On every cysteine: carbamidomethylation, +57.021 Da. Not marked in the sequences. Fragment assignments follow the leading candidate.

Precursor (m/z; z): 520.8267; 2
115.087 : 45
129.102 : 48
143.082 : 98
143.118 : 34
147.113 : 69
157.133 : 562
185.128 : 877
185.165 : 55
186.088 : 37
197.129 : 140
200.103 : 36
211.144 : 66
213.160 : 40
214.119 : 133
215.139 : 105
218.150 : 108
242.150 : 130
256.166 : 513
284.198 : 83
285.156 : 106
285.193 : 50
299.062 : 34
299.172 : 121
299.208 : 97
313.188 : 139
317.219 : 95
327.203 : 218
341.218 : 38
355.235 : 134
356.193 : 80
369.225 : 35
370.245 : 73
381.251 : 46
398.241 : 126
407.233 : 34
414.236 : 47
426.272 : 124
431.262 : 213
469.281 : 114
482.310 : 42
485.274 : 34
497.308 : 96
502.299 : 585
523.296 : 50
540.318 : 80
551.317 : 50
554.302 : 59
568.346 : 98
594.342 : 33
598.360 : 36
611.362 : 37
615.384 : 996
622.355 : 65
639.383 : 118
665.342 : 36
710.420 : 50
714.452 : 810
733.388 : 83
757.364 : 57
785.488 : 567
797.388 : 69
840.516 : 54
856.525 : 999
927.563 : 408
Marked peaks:
147.113  y1 +K
218.150  y2 +A
317.219  y3 +V
431.262  y4 +N
502.299  y5 +A
615.384  y6 +I
714.452  y7 +V
785.488  y8 +A
856.525  y9 +A
927.563  y10 +A
185.128  b2 +LA
256.166  b3 +A
327.203  b4 +A
426.272  b5 +V
129.102  y1-18
299.208  y3-18
414.236  y4-17
485.274  y5-17
598.360  y6-17
157.133  a2
115.087  int(AA-28)
143.082  int(AA)
185.165  int(VI-28)
186.088  int(AN)
213.160  int(VI)
214.119  int(NV)
242.150  int(AAV)
284.198  int(AVI)
285.156  int(ANV)
299.172  int(IAN)
313.188  int(AAAV)
355.235  int(AAVI)
356.193  int(ANVA)
398.241  int(VIAN)
What it could be:
#1 LAAAVIANVAK 99%
Chemical formula: C47H85N13O13
Calculated monoisotopic mass: 1039.6390 Da
Precursor error: -0.1 ppm
Explained intensity: 82%
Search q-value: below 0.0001
Neutral mass: 1039.639 Da
Order not fixed by the main ion series: none

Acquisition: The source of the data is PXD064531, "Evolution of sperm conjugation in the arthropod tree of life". Sample details: organism: Cuerna striata; material: spermatostyles (pooled from several males); extract: SDS-PAGE gel slice, in-gel tryptic digest; fraction: gel slice 2. Digestion protease: trypsin. What were the spectra measured on? Orbitrap Fusion Lumos.